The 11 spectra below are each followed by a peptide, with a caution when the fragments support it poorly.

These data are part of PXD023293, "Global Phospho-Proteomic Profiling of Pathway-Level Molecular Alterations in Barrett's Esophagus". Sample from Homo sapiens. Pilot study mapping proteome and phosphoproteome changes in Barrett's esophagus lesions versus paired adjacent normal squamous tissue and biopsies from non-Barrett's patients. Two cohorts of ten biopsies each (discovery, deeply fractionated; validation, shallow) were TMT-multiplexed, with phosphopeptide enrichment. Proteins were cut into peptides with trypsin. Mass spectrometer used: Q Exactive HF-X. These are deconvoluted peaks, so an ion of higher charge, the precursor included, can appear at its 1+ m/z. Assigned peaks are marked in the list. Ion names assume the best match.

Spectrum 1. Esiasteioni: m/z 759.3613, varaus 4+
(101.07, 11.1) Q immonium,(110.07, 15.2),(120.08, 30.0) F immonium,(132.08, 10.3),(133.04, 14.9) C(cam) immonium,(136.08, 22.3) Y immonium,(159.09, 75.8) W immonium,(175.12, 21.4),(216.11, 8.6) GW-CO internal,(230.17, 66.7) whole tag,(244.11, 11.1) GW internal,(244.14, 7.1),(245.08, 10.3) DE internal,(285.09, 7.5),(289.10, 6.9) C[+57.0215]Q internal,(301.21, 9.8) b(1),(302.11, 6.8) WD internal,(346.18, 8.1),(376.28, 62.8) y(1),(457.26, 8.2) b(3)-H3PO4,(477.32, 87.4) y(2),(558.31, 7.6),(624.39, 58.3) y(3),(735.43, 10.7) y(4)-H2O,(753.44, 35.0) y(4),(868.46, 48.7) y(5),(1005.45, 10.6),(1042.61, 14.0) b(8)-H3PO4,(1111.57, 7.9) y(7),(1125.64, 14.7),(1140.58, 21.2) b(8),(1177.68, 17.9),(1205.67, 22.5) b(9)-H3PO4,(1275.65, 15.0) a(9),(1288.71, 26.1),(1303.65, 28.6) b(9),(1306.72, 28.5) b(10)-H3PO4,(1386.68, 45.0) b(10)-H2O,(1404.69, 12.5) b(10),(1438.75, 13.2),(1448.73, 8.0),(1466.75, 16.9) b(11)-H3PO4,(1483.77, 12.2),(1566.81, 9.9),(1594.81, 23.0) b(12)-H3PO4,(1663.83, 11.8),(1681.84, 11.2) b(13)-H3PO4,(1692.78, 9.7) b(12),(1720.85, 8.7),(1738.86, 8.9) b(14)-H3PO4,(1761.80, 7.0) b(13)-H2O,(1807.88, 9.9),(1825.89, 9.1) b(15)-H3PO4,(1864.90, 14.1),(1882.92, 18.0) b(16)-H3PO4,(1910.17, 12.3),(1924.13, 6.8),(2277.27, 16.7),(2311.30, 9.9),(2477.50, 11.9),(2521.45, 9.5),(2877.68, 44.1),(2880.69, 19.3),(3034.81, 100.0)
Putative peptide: [+229.1629]-ASS[+79.9663]K[+229.1629]GGGGYTC[+57.0215]QSGSGWDEFTK[+229.1629]
Confidence: 50%
Next best: [+229.1629]-AS[+79.9663]SK[+229.1629]GGGGYTC[+57.0215]QSGSGWDEFTK[+229.1629] 50%
Same sequence; the site is what is uncertain.
Species: Homo sapiens
Observed mass: 3033.416 Da

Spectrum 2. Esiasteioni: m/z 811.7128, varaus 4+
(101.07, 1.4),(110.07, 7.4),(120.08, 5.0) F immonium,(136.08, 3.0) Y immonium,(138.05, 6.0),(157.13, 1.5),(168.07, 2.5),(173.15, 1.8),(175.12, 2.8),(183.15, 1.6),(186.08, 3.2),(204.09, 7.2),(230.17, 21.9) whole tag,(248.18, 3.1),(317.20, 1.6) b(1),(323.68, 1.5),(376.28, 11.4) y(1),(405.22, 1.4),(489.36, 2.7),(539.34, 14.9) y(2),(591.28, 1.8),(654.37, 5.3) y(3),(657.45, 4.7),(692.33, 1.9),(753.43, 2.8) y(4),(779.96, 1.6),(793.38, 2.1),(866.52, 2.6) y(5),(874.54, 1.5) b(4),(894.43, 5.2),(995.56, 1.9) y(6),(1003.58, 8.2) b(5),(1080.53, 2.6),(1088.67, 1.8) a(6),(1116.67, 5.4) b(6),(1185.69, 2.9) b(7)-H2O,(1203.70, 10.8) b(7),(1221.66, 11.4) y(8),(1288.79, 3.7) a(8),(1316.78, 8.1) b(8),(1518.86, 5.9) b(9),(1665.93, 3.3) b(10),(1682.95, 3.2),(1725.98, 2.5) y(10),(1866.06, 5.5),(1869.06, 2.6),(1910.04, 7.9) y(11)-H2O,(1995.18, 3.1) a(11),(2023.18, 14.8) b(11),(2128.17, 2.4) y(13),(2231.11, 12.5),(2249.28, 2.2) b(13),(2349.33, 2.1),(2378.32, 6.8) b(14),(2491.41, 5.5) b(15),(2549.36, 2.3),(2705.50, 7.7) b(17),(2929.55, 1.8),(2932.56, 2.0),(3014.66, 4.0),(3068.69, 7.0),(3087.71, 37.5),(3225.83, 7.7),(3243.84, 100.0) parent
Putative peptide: [+229.1629]-SAEK[+229.1629]EISLW[+15.9949]FK[+229.1629]PEELVDYK[+229.1629]
Confidence: 90%
PTMs: a TMT 6/10/11-plex tag on the N-terminus, a TMT 6/10/11-plex tag on K4, oxidation on W9, a TMT 6/10/11-plex tag on K11 and a TMT 6/10/11-plex tag on K19
Species: Homo sapiens
Observed mass: 3242.822 Da
Residues the ladder does not order: A2-K4, P12-E13

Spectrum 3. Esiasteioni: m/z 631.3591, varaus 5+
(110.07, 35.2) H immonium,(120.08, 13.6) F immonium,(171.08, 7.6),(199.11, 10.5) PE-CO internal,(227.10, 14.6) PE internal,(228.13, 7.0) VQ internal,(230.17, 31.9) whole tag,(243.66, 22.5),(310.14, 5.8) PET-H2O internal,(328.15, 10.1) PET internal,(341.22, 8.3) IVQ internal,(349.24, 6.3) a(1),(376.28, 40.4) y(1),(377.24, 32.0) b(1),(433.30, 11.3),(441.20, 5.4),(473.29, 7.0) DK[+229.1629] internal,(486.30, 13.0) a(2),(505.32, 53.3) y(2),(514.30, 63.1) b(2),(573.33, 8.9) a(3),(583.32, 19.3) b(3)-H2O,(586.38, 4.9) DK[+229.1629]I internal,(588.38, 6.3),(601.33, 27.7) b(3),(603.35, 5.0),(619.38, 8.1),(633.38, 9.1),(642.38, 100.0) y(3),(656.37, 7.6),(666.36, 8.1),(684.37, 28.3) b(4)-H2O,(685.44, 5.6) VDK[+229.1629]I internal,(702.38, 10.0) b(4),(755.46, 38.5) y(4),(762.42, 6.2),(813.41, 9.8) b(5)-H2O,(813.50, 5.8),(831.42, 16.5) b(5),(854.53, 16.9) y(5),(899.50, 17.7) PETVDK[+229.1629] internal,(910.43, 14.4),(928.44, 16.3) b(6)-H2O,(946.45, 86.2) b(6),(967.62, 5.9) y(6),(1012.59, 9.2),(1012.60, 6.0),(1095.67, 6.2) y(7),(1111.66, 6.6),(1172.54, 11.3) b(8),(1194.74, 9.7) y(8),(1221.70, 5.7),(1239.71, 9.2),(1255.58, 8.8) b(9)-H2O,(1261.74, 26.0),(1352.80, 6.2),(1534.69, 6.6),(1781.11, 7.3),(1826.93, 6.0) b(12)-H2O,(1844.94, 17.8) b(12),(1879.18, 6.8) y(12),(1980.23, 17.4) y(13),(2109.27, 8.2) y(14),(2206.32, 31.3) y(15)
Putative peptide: [+229.1629]-FHSTEDPETVDK[+229.1629]IVQLVLHEK[+229.1629] via the M+1 peak
Confidence: 99%
PTMs: a TMT 6/10/11-plex tag on the N-terminus, a TMT 6/10/11-plex tag on K12 and a TMT 6/10/11-plex tag on K21
Species: Homo sapiens
Observed mass: 3151.759 Da (M+1 peak)
Residues the ladder does not order: V10-K12

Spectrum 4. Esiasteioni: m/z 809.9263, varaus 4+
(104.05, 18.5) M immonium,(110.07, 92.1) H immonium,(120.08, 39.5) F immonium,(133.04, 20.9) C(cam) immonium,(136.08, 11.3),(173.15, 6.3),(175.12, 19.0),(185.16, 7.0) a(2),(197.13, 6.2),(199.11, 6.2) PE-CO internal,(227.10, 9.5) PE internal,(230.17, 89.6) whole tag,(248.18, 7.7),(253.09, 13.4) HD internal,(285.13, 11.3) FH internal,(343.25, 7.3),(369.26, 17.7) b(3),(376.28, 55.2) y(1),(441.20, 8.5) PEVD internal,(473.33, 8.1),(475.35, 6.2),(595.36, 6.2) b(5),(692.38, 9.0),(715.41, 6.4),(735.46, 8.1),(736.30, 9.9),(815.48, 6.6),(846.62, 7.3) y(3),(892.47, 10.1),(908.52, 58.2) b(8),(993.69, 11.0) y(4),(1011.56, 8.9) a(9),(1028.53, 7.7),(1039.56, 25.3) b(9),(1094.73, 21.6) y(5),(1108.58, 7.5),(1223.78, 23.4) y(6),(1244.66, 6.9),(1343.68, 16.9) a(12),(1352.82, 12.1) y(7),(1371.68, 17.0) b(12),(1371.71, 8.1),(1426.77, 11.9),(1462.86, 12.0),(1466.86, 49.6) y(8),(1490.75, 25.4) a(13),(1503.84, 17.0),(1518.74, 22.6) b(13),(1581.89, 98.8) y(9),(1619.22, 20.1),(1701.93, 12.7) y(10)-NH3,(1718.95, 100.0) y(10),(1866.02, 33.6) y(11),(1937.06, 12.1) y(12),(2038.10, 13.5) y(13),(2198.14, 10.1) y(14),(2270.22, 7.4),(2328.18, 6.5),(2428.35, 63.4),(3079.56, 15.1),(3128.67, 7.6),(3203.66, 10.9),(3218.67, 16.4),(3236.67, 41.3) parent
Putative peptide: LVRPEVDVMC[+57.0215]TAFHDNEETFLK[+229.1629]K[+229.1629]
Confidence: 99%
PTMs: carbamidomethylation on C10, a TMT 6/10/11-plex tag on K22 and a TMT 6/10/11-plex tag on K23
Species: Homo sapiens
Observed mass: 3235.676 Da
Residues the ladder does not order: L1-R3, P4-E5, V6-V8, L21-K22

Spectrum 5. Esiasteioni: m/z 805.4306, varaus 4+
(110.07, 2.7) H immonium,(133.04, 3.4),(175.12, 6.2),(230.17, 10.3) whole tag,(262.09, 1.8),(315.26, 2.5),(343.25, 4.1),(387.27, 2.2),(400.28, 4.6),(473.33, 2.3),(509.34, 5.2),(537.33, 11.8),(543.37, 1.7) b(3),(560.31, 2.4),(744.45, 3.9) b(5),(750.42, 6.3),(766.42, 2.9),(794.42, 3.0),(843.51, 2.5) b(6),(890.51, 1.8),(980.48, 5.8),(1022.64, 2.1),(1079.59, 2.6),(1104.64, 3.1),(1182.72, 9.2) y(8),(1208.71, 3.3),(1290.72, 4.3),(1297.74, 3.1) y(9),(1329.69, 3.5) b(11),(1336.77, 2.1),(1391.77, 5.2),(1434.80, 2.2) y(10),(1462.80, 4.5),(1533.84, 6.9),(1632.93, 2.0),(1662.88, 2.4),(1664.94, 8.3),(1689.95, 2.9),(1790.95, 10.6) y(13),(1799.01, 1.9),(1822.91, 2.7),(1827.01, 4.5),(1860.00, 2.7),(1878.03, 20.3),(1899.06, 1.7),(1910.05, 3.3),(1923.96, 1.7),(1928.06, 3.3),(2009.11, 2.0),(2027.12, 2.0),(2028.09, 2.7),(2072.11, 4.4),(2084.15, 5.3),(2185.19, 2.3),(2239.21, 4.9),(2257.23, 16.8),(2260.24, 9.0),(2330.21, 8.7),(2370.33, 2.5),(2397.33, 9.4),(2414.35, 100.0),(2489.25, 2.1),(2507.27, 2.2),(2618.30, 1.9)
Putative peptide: [+229.1629]-SLLSNVEGDNAVPMQHN[+0.9840]NRPTQPLK[+229.1629]
Confidence: 85%
PTMs: a TMT 6/10/11-plex tag on the N-terminus, deamidation on N17 and a TMT 6/10/11-plex tag on K25
Species: Homo sapiens
Observed mass: 3217.693 Da
Residues the ladder does not order: S1-L3, S4-N5, E7-A11, P13-Q15, N18-K25

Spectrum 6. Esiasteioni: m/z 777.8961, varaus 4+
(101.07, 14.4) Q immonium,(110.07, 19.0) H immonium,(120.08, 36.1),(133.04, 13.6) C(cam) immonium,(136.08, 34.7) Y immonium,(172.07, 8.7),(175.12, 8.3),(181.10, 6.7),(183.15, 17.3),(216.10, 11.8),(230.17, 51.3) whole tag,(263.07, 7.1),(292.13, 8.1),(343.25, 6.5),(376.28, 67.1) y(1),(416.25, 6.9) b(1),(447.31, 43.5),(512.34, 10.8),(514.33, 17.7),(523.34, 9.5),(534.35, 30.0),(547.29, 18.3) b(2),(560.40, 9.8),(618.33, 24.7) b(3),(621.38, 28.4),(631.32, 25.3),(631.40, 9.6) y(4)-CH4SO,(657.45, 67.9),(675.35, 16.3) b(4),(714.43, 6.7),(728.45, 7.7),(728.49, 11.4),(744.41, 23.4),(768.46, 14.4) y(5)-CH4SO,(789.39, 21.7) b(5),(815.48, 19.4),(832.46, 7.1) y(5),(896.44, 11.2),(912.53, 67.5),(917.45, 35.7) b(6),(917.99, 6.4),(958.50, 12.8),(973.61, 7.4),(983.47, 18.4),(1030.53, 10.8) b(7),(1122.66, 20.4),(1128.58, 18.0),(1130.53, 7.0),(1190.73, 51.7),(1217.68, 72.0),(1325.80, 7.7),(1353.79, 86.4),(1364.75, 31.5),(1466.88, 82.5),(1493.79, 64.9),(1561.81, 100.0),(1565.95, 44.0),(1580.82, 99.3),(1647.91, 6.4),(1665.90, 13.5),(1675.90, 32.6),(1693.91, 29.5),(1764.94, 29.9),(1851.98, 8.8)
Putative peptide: [+229.1629]-WMAGNQLPSGC[+57.0215]YANVGNLLHTAM[+15.9949]K[+229.1629] via the M+1 peak
Confidence: 85%
PTMs: a TMT 6/10/11-plex tag on the N-terminus, carbamidomethylation on C11, oxidation on M23 and a TMT 6/10/11-plex tag on K24
Species: Homo sapiens
Observed mass: 3107.555 Da (M+1 peak)
Residues the ladder does not order: P8-L19, H20-M23

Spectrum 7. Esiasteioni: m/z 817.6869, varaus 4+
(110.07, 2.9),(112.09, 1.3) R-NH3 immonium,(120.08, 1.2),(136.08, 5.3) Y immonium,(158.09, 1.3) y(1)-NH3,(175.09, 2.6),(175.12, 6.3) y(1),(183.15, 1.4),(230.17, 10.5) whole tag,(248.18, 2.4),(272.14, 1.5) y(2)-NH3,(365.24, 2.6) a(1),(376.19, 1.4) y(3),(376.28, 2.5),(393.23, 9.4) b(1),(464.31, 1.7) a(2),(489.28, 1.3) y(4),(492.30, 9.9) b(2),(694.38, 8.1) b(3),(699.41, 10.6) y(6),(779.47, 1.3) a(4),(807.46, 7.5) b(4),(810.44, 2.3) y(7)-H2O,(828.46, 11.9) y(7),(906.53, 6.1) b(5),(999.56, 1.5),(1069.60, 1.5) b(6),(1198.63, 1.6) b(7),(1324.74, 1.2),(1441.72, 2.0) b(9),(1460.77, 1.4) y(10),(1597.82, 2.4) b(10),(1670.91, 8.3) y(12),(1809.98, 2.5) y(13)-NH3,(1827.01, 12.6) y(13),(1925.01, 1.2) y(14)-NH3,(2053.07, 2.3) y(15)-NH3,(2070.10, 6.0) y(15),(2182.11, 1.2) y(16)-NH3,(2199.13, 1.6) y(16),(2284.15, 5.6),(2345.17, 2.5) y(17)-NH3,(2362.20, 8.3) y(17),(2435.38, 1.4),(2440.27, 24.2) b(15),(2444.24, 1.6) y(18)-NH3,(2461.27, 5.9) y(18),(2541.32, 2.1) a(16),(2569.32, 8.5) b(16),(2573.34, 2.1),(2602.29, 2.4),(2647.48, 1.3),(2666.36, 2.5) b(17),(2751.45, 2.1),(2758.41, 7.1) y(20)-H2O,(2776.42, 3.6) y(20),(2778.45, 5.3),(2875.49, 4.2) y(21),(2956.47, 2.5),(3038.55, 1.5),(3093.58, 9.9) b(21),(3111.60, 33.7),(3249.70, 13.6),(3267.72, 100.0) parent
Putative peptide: [+229.1629]-YVW[+15.9949]LVYEQDRPLK[+229.1629]C[+57.0215]DEPILSNR
Confidence: 90%
PTMs: a TMT 6/10/11-plex tag on the N-terminus, oxidation on W3, a TMT 6/10/11-plex tag on K13 and carbamidomethylation on C14
Species: Homo sapiens
Observed mass: 3266.718 Da
Residues the ladder does not order: Q8-D9, P11-L12, K13-D15, S20-N21

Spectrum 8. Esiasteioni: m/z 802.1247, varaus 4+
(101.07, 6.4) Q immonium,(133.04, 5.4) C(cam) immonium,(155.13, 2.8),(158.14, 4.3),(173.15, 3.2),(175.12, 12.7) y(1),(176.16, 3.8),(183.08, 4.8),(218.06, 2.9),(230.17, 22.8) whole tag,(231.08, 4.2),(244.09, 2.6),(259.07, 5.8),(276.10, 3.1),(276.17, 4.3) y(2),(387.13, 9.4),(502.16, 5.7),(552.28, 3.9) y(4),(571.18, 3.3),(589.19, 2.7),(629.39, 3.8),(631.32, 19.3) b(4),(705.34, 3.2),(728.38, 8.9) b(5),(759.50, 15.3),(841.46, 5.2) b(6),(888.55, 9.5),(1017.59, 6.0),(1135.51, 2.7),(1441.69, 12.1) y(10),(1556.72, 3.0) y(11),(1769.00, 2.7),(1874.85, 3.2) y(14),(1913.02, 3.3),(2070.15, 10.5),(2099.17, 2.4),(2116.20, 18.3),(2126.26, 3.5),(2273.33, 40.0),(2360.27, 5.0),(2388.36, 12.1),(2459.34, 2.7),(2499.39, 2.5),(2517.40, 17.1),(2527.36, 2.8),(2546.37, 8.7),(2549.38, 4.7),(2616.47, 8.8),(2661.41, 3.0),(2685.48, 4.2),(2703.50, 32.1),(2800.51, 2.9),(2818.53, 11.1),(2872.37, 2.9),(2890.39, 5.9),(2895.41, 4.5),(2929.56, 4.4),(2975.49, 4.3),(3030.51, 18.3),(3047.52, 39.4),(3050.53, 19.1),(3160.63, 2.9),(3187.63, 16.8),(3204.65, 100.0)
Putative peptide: [+229.1629]-ASQDPLC[+57.0215]GLC[+57.0215]GNFN[+0.9840]GNMK[+229.1629]DDFETR
Confidence: 90%
PTMs: a TMT 6/10/11-plex tag on the N-terminus, carbamidomethylation on C7, carbamidomethylation on C10, deamidation on N14 and a TMT 6/10/11-plex tag on K18
Species: Homo sapiens
Observed mass: 3204.470 Da
Residues the ladder does not order: A1-D4, C7-C10, G11-F13, G15-D20, F21-E22

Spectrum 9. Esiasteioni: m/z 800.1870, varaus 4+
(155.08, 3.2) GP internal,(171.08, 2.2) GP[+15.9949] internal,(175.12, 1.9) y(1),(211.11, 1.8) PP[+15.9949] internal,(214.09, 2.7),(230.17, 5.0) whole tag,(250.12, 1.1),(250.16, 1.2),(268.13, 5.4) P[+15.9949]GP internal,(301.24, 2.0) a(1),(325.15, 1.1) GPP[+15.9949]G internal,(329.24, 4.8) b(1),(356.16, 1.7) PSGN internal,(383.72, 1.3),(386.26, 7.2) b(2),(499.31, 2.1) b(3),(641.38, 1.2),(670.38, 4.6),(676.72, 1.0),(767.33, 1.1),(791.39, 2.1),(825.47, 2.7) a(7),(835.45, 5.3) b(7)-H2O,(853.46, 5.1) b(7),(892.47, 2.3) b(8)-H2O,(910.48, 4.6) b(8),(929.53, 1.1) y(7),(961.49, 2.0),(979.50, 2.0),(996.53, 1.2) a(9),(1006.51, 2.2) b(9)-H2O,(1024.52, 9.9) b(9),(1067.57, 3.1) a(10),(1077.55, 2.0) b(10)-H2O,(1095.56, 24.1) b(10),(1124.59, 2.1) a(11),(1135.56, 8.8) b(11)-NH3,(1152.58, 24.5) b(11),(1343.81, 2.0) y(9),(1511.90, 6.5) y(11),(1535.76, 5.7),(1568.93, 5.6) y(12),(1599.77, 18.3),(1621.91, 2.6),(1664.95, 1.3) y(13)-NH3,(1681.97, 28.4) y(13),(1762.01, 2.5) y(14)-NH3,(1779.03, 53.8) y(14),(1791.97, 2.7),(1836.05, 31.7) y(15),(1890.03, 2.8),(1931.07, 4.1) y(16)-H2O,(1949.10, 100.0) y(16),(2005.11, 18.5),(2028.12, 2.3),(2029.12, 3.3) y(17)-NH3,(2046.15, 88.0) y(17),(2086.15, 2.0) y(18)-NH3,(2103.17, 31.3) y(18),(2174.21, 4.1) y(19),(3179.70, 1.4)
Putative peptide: [+229.1629]-VGP[+15.9949]P[+15.9949]GPSGNAGPP[+15.9949]GPP[+15.9949]GPAGK[+229.1629]EGGK[+229.1629]GPR
Confidence: 70%
Observed mass: 3196.719 Da

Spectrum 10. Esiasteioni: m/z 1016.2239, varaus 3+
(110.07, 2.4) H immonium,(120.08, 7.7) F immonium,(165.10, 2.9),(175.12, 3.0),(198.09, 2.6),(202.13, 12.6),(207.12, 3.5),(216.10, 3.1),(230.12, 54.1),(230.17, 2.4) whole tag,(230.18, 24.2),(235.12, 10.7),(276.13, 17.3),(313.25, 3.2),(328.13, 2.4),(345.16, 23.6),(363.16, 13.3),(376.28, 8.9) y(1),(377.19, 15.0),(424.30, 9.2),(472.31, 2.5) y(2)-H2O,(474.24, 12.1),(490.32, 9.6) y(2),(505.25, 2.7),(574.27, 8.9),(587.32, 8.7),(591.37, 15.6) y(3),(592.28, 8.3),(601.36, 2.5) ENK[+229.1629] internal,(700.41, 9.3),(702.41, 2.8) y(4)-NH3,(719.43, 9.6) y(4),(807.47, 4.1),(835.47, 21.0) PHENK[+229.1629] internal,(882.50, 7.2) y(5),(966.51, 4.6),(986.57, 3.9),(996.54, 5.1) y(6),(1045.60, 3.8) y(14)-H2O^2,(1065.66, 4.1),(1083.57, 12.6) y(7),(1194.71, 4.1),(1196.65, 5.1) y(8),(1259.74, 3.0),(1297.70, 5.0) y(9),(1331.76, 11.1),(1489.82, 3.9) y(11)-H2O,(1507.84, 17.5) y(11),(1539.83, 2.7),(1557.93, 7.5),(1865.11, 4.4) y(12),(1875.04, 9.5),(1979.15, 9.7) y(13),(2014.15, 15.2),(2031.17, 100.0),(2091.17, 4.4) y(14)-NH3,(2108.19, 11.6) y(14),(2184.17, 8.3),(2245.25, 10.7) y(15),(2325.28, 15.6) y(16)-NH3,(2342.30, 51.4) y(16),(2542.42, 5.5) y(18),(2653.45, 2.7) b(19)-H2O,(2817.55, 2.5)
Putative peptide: [+229.1629]-FQSLPHENK[+229.1629]PLTLSNYQTNK[+229.1629]
Confidence: 90%
PTMs: a TMT 6/10/11-plex tag on the N-terminus, a TMT 6/10/11-plex tag on K9 and a TMT 6/10/11-plex tag on K20
Species: Homo sapiens
Observed mass: 3045.650 Da
Cleavage: one end was not made by the enzyme
Residues the ladder does not order: F1-Q2, S3-L4, P10-L11

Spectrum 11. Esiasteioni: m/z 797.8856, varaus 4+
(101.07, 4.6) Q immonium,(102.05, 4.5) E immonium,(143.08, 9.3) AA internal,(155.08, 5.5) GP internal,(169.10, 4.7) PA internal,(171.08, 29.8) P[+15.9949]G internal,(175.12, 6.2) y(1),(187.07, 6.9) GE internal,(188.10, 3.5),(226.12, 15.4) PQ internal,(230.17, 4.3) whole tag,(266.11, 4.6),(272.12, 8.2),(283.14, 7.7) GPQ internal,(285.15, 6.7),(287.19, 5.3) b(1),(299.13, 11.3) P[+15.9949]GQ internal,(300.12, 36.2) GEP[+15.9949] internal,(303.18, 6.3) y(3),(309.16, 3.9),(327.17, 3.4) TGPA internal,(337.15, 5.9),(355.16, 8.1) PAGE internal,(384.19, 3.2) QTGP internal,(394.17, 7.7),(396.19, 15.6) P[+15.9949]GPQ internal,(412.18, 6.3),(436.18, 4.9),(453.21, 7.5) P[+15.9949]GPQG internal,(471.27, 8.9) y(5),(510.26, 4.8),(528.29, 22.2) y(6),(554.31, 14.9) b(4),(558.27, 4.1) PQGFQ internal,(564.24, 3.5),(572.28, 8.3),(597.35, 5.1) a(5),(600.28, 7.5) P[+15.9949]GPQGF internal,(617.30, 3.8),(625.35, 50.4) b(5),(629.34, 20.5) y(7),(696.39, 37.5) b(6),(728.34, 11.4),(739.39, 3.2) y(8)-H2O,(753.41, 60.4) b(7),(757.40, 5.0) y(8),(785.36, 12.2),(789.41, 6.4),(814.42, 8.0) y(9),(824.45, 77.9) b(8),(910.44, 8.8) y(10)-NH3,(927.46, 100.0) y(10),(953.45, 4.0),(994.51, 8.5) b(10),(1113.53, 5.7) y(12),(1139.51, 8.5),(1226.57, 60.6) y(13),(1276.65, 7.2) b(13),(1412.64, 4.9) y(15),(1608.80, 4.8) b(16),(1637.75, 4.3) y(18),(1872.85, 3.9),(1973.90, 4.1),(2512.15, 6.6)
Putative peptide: [+229.1629]-GPP[+15.9949]GAAGAP[+15.9949]GPQGFQGPAGEP[+15.9949]GEP[+15.9949]GQTGPAGAR
Confidence: 70%
Observed mass: 3187.513 Da